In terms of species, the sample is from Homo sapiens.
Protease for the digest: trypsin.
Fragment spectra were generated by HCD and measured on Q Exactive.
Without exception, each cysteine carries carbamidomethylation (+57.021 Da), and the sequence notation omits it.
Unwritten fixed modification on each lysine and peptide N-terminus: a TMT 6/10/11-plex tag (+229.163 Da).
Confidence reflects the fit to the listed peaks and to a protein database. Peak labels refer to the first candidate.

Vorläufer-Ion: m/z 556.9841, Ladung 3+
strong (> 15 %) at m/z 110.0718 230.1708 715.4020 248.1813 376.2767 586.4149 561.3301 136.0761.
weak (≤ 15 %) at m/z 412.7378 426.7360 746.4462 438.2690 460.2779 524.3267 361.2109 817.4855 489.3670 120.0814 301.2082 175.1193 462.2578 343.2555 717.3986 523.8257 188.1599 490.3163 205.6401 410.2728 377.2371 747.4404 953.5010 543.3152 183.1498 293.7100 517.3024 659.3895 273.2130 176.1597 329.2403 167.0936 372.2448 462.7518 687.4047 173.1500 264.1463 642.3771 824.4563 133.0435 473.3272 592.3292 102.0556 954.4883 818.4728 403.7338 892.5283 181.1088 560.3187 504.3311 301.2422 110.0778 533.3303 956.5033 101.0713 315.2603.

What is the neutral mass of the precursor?
The neutral mass is 1667.930 Da, from (m/z − 1.00728) × 3.

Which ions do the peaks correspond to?
376.2767 y1 +K
489.3670 y2 +I
586.4149 y3 +P
293.7100 y3++
746.4462 y4 +C
817.4855 y5 +A
361.2109 b1 +M
460.2779 b2 +V
561.3301 b3 +T
715.4020 b5 +PG
426.7360 b6++ +H
462.2578 b7++ +A
543.3152 b3-H2O
533.3303 a3
687.4047 a5
110.0718 imm. H
133.0435 imm. C(cam)
230.1708 intact tag

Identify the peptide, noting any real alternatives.
  MVTPGHACPIK (0.99)

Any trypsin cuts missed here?
None.